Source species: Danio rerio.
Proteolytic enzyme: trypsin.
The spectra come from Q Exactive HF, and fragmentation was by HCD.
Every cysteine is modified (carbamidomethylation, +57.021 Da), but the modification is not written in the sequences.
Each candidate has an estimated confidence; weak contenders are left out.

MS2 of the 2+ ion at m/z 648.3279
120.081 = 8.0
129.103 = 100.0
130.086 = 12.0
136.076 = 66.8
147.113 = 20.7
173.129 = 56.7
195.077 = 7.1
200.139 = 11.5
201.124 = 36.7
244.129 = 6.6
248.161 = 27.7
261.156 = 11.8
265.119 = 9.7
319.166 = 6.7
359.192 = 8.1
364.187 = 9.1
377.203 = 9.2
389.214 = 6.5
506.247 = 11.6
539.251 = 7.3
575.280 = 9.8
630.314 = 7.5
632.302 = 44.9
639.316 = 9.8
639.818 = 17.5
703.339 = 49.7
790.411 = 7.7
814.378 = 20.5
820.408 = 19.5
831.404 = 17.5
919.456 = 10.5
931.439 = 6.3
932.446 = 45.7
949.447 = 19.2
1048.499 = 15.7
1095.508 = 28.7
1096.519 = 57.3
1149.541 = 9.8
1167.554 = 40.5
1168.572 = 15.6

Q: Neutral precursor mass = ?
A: Evaluating 2 × (m/z − 1.00728) gives 1294.641 Da.

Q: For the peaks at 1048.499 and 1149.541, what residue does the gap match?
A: The gap comes to 101.042. The residue that fits is threonine (T), residue mass 101.048.

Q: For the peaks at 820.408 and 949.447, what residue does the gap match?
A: With a residue mass of 129.043, glutamate (E) matches the gap of 129.039.

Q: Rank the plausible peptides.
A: {"KAFESNIEETK": "99%"}

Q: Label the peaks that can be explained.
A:
* 120.081 = immonium F
* 129.103 = y1-18
* 130.086 = y1-17
* 147.113 = y1
* 200.139 = b2
* 248.161 = y2
* 359.192 = y3-18
* 377.203 = y3
* 506.247 = y4
* 575.280 = b10^2+
* 639.316 = parent-18^2+
* 639.818 = parent-17^2+
* 790.411 = b7
* 820.408 = y7
* 919.456 = b8
* 931.439 = y8-18
* 949.447 = y8
* 1048.499 = b9
* 1096.519 = y9
* 1149.541 = b10
* 1167.554 = y10

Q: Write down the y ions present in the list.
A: y1, y2, y3, y4, y7, y8, y9 and y10.